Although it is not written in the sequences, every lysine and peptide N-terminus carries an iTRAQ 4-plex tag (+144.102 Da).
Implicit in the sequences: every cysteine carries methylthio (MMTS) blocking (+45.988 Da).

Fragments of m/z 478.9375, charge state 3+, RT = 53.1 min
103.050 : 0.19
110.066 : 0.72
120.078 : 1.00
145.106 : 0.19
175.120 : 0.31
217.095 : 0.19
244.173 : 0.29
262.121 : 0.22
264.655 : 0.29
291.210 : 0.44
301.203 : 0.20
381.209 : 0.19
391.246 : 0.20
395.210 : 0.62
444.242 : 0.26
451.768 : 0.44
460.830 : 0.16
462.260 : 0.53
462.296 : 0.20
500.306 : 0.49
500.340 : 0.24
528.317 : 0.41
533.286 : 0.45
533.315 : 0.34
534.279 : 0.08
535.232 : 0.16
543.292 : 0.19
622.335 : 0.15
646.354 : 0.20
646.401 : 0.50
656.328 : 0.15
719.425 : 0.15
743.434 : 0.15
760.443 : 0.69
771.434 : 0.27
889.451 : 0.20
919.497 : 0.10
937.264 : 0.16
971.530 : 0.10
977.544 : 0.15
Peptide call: VFHFNLASSIR, probability 0.99
Mods: only the fixed ones
Elemental formula: C64[13C]3H103N18[15N]O16
Theoretical neutral mass: 1433.7901 Da
Matched intensity: 45%
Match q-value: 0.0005
Measured neutral mass: 1433.791 Da
Assignments: {"120.078": "imm(F)", "175.120": "y1+", "244.173": "b1+", "264.655": "b3++", "391.246": "b2+", "395.210": "b5++", "462.260": "y4+", "500.306": "a3+", "533.315": "y5+", "622.335": "b10-NH3++", "646.401": "y6+", "760.443": "y7+"}

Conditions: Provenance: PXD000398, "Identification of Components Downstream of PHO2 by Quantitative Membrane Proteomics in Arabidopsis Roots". The analysed material came from Arabidopsis thaliana. Sample conditions: material: root; fraction: SCX fraction 48. The digesting enzyme was trypsin. Data were collected on TripleTOF 5600.